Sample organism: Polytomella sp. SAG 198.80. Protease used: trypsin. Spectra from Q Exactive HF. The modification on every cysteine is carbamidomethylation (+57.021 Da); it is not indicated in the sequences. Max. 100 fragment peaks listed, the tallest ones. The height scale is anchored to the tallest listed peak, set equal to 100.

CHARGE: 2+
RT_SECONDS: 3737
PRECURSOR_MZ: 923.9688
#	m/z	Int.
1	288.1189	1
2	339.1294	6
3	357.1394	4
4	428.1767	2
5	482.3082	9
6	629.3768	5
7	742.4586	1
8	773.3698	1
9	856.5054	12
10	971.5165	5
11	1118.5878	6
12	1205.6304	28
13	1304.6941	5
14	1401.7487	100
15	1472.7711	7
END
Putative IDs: {"(+42.01)-SGTSAPVSFDNLFPLPR": "99%"}
Bonds covered: 11 of 16
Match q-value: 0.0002
From protein: Uncharacterized protein (PPAR00522_LOCUS7803, A0A7S0UTY2)
Position in protein: 2-18
Observed mass: 1845.923 Da
Order not shown by the fragments: S1-T3, P14-R17
Ions assigned:
1401.7487: y12
1205.6304: y10
856.5054: y7
482.3082: y4
1472.7711: y13
1118.5878: y9
629.3768: y5
971.5165: y8
1304.6941: y11
357.1394: b4-H2O
428.1767: b5-H2O
742.4586: y6
288.1189: b3